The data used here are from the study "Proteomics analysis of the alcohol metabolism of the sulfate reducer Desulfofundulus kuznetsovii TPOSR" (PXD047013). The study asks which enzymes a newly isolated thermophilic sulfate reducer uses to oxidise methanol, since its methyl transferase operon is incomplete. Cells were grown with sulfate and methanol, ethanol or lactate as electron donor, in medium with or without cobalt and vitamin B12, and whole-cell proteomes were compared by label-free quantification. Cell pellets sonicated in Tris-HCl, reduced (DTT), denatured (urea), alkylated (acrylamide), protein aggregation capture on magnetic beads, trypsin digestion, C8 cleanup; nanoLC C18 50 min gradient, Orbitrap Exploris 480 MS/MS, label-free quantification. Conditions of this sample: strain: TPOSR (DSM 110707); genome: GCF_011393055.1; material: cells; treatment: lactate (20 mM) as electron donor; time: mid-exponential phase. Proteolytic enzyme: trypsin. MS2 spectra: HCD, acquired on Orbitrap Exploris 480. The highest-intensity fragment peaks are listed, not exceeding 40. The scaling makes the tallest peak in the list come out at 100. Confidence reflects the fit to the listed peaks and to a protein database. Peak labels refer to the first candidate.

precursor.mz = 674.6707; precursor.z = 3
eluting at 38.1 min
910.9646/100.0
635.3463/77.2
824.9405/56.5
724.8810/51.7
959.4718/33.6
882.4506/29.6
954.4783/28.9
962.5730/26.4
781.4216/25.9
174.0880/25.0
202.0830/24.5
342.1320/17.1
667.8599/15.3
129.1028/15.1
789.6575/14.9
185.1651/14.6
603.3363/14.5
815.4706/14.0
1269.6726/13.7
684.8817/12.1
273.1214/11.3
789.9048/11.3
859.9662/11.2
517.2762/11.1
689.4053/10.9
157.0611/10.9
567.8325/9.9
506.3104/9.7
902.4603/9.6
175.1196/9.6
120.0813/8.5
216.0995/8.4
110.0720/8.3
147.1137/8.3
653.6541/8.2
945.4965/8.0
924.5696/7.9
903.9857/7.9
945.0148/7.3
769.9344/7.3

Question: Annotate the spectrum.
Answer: imm F = 120.0813, a2 = 174.0880, y1 = 175.1196, b2 = 202.0830, y4 = 506.3104, y10^2 = 603.3363, y11^2 = 667.8599, y12^2 = 724.8810, y13^2 = 781.4216, y14^2 = 824.9405, y15^2 = 882.4506, y16^2 = 910.9646, y17^2 = 954.4783

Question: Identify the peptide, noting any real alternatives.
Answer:
#1 NSGDSLNEATRELEFLAR | 99%

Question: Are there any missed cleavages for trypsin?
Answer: 1 missed: after R11.